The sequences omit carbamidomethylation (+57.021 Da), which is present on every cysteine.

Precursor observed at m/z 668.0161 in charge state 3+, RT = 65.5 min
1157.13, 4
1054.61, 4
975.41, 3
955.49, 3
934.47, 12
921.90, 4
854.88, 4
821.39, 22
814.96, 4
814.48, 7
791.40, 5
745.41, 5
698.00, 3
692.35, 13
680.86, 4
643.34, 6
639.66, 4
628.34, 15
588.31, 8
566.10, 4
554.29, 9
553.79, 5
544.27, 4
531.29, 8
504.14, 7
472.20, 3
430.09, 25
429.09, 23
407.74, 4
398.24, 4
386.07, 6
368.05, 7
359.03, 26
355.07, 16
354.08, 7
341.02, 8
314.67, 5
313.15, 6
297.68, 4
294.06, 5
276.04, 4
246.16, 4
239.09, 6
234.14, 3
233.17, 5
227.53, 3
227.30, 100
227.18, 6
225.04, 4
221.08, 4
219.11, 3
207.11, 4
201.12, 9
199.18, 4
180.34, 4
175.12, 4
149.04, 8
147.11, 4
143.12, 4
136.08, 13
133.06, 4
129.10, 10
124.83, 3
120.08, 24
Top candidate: STGLNAVPSQILEGQW(+3.99)AAR [very low, 35%]; alternatively something else [moderate, 65%]
Observed mass: 2001.026 Da
Annotated peaks:
175.12,y(1)
246.16,y(2)
544.27,b(6)
588.31,y(10)++
643.34,b(7)
692.35,y(6)
821.39,y(7)
934.47,y(8)
955.49,b(10)

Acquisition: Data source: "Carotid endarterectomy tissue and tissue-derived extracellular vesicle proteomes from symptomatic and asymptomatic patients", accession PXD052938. This one is from Homo sapiens. Digestion protease: trypsin. Instrument and fragmentation method: Orbitrap Exploris 480, HCD.